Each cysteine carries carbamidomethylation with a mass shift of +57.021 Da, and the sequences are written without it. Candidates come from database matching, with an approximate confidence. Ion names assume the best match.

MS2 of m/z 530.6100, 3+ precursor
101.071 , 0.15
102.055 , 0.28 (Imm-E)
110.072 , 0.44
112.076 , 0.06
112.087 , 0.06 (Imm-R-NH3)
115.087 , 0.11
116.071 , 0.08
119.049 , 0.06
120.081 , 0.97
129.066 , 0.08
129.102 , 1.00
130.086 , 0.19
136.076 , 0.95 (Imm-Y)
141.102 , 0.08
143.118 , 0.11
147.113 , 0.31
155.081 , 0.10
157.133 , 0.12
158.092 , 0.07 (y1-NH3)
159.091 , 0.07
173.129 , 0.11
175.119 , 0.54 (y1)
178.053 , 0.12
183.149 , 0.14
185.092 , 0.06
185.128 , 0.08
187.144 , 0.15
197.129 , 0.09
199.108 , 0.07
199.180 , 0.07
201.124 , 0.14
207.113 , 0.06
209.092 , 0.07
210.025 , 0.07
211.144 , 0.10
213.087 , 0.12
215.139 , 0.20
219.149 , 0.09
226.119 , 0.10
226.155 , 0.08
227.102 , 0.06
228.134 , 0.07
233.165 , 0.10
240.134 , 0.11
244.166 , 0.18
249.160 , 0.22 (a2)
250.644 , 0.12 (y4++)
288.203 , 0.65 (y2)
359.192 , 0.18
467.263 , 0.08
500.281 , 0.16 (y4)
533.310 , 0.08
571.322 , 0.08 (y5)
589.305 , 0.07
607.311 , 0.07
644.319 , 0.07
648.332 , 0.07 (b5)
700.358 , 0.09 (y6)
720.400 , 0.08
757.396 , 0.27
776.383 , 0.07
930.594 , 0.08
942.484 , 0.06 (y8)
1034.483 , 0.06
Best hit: YLNKEIEEAPDIR
Confidence: confident
Chemical formula: C70H112N18O24
Theoretical neutral mass: 1588.8097 Da
Protein's organism: Homo sapiens
Order taken from the database: Y1-E5, I6-E7, P10-D11

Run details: Sample source (organism): Homo sapiens. Recorded for this sample: material: peripheral blood mononuclear cells; treatment: inflammatory stimulation; extract: cytoplasmic protein fraction; method: Q Exactive, shotgun LC-MS/MS. The peptides result from digestion with trypsin. These are HCD spectra.